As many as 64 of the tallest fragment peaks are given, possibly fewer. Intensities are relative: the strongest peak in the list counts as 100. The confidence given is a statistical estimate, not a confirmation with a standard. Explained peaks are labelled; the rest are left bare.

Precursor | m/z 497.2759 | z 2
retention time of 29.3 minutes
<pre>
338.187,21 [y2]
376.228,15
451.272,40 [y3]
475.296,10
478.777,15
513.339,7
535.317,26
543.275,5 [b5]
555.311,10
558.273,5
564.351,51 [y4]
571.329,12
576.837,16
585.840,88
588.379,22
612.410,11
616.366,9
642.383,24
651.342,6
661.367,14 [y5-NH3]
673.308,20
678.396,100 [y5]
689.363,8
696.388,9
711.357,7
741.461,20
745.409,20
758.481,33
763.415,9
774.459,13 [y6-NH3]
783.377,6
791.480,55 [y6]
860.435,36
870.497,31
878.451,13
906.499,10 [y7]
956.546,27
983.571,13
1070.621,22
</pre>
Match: SDLNLLYR [almost certain]
Modified residues: none
Molecular formula: C44H72N12O14
Calculated monoisotopic mass: 992.5291 Da
Precursor mass error: +8.2 ppm
Neutral mass: 992.537 Da
Order not fixed by the main ion series: Y7-R8

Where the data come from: The sample is from Arabidopsis thaliana. Sample conditions: material: rosette leaf, StrepTactin affinity eluate. The proteins underwent trypsin digestion. MS used: Q Exactive.